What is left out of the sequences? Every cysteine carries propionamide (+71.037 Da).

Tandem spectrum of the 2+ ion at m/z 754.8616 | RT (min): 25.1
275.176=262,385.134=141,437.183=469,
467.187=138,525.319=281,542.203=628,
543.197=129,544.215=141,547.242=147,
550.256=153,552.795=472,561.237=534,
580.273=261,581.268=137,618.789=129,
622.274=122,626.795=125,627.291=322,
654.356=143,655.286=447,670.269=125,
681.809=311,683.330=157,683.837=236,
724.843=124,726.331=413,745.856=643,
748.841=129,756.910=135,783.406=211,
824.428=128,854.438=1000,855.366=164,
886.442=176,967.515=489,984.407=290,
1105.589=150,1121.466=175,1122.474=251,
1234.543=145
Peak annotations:
525.319 y4
654.356 y5
783.406 y6
854.438 y7
967.515 y8
552.795 y9++
683.330 y11++
542.203 b4
655.286 b5
726.331 b6
855.366 b7
984.407 b8
1121.466 b9
561.237 b9++
1234.543 b10
681.809 b11++
627.291 a5
745.856 p-H2O++
467.187 int. AEEH
683.837 y11++ isotope
Rank 1: [Acetyl]-TSCHIAEEHIQK
Posterior probability: 99%
Lower-ranked matches: none
Modifications: acetylation on the N-terminus; Error: -0.2 ppm; Intensity explained: 68%; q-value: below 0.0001; From protein: Aspartoacylase (ASPA, P45381); Position in protein: 2-13; Protein's organism: Homo sapiens; Neutral mass: 1507.709 Da

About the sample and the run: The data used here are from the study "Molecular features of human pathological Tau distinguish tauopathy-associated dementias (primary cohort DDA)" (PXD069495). In terms of species, the sample is from Homo sapiens. The sample: material: cerebral cortex; clinical group: Alzheimer disease; extract: sarkosyl-insoluble fraction. Digestion of the proteins employed trypsin. Measured on timsTOF Pro.